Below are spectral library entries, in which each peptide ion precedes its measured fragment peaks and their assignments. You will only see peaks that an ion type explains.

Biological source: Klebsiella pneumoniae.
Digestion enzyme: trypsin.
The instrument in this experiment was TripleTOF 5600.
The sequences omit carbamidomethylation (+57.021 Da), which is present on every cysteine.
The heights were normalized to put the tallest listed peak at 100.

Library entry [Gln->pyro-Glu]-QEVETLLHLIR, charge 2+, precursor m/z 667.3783
86.10 100 L/I immonium
102.05 25 E immonium
110.07 47 H immonium
312.16 59 a3
340.14 49 b3
364.24 47 int. LLH
401.29 41 y3
465.28 24 int. TLLH
538.35 59 y4
570.25 24 b5
651.44 47 y5
764.52 59 y6
976.61 31 y8-H2O
994.59 47 y8
Match probability: 99%